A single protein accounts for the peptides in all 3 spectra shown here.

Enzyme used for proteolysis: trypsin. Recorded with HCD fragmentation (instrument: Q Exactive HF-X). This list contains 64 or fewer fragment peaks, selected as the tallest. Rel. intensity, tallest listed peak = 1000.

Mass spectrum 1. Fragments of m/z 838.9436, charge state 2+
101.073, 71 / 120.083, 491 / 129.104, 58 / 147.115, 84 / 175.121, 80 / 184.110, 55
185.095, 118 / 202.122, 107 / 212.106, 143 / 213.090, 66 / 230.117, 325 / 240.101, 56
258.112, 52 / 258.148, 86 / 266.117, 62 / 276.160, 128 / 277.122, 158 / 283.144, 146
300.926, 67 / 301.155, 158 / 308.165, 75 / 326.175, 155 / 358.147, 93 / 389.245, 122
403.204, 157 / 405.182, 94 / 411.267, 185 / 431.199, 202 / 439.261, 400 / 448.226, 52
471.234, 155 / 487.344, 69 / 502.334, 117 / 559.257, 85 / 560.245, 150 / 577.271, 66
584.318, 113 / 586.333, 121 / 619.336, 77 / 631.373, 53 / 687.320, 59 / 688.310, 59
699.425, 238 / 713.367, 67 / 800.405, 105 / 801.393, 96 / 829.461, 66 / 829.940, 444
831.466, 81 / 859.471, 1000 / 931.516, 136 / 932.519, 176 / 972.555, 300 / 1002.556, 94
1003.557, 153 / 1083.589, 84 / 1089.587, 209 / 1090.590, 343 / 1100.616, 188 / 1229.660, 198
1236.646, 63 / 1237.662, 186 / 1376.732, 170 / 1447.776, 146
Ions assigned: {"y1": 147.12, "y2": 276.16, "y3": 389.25, "y4": 502.33, "y5": 631.37, "y7": 859.47, "y8": 972.56, "y9": 1100.62, "y10": 1229.66, "y11": 1376.73, "y12": 1447.78, "b2": 230.12, "b3": 301.16, "b4": 448.23, "b5": 577.27, "y1-H2O": 129.10, "y2-H2O": 258.15, "y9-NH3": 1083.59, "b2-H2O": 212.11, "b2-NH3": 213.09, "b3-H2O": 283.14, "b4-NH3": 431.20, "b5-H2O": 559.26, "b5-NH3": 560.25, "b6-H2O": 687.32, "b6-NH3": 688.31, "b7-H2O": 800.41, "b7-NH3": 801.39, "a1": 101.07, "a2": 202.12, "precursor-H2O^2": 829.94, "int EQ-H2O": 240.10, "int EQ": 258.11, "int FE": 277.12, "int PME": 358.15, "int FEQ": 405.18, "int LPME": 471.23, "int PMELI": 584.32, "int PMELIE": 713.37, "F immonium": 120.08}
Sequence: QTAFEQLPMELIEK (99%)

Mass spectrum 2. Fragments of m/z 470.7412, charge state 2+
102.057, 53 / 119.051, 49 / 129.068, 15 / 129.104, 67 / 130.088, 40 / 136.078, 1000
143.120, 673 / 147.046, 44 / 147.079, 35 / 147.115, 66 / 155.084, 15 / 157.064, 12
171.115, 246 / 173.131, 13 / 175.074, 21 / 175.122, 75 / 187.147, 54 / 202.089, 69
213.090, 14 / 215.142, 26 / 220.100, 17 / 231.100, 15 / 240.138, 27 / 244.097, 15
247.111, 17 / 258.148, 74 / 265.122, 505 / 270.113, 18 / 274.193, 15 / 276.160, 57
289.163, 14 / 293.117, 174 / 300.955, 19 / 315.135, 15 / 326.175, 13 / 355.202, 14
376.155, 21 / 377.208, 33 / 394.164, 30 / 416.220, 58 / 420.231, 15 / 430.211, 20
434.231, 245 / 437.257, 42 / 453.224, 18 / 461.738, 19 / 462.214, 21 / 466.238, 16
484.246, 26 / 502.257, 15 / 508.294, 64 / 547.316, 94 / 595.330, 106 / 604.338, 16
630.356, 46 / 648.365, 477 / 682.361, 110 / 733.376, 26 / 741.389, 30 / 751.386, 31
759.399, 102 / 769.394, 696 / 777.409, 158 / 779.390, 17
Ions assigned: {"y1": 147.12, "y2": 276.16, "y3": 377.21, "y4": 434.23, "y5": 547.32, "y6": 648.37, "y7": 777.41, "b2": 293.12, "b3": 394.16, "y1-H2O": 129.10, "y1-NH3": 130.09, "y2-H2O": 258.15, "y4-H2O": 416.22, "y6-H2O": 630.36, "y7-H2O": 759.40, "b3-H2O": 376.16, "a2": 265.12, "precursor-H2O^2": 461.74, "int TI-CO": 187.15, "int ET-H2O": 213.09, "int TI": 215.14, "int ET": 231.10, "E immonium": 102.06, "Y immonium": 136.08}
Sequence: YETIGTEK (99%)
Probable second peptide in the scan: AVSSSAYVR, charge 2, m/z 470.26; its peaks: b2 171.12, y1 175.12, y2 274.19, y3 437.26, y4 508.29, y5 595.33, y6 682.36, y7 769.39

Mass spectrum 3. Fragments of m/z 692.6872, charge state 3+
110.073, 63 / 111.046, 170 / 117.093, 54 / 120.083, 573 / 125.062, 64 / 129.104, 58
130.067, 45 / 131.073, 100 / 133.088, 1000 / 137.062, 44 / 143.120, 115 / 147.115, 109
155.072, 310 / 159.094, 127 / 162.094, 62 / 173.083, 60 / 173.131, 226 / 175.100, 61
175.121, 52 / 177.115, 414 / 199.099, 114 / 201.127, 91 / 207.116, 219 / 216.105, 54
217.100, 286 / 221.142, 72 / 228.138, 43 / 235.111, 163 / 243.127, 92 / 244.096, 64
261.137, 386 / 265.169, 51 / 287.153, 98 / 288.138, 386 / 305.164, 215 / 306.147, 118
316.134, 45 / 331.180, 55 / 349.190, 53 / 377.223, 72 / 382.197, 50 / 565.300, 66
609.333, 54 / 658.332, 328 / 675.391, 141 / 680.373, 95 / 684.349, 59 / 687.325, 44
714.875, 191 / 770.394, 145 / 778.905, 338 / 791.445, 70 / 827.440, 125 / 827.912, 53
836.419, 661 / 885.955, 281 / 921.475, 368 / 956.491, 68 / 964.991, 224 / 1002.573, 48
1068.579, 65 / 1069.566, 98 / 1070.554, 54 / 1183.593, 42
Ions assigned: {"y1": 175.12, "y9^2": 565.30, "y11^2": 658.33, "y12^2": 714.88, "y13^2": 778.91, "y14^2": 836.42, "y15^2": 885.96, "y16^2": 921.48, "y17^2": 964.99, "b2": 235.11, "b3": 306.15, "y13-NH3^2": 770.39, "y14-NH3^2": 827.91, "b2-H2O": 217.10, "b3-H2O": 288.14, "a2": 207.12, "int DQ": 244.10, "F immonium": 120.08}
Sequence: FSAVDQLGEATTTYFNRR (99%)

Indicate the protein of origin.
Fe-S cluster assembly protein SufD (sufD, A0A5F0MEG0, Carnobacterium divergens).

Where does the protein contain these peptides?
QTAFEQLPMELIEK (90-103), YETIGTEK (197-204), FSAVDQLGEATTTYFNRR (223-240).

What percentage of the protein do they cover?
40/428 residues (9%).